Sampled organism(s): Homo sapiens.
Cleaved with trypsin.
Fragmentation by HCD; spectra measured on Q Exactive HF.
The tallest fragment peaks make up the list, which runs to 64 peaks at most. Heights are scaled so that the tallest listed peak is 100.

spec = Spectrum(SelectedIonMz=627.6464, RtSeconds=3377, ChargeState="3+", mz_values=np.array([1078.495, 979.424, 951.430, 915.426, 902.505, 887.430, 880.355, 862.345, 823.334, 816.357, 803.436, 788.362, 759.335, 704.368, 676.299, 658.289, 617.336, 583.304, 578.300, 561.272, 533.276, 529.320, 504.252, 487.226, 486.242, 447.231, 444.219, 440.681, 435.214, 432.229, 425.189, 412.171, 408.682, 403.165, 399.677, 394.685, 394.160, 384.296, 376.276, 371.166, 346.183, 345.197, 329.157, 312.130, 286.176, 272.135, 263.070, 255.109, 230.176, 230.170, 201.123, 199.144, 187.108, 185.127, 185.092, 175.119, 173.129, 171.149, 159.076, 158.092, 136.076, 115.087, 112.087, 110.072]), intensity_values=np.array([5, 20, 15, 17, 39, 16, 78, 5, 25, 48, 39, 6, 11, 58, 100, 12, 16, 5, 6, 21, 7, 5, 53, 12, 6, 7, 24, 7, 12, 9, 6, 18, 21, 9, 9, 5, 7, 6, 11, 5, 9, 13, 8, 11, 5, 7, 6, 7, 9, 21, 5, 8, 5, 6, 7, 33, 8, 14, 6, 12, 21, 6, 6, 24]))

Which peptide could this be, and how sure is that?
[TMT6plex]-DSEDM[Oxidation]GVVVSLGTGNR (0.99)

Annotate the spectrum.
- y(1), 175.119
- y(3), 346.183
- y(4), 447.231
- y(5), 504.252
- y(6), 617.336
- y(7), 704.368
- y(8), 803.436
- y(9), 902.505
- b(1), 345.197
- b(2), 432.229
- b(3), 561.272
- b(4), 676.299
- b(5), 823.334
- b(6), 880.355
- b(7), 979.424
- b(8), 1078.495
- y(1)-17, 158.092
- y(2)-17, 272.135
- y(3)-17, 329.157
- y(5)-18, 486.242
- y(5)-17, 487.226
- b(4)-18, 658.289
- b(5)-64, 759.335
- b(6)-64, 816.357
- b(6)-18, 862.345
- b(7)-64, 915.426
- a(3), 533.276
- a(7), 951.430
- int(GT), 159.076
- int(VV-28), 171.149
- int(SL-28), 173.129
- int(VS), 187.108
- int(VV), 199.144
- int(SL), 201.123
- int(DM[Oxidation]), 263.070
- int(VVS), 286.176
- immonium R-17, 112.087
- whole tag, 230.170

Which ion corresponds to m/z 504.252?
At m/z 504.252 the ion is y(5), which denotes the last 5 residues (GTGNR), charge 1+.

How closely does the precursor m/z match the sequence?
That is an error of +1.3 ppm, since the calculated m/z is 627.6456.

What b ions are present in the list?
b1, b2, b3, b4, b5, b6, b7 and b8.

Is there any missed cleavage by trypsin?
No.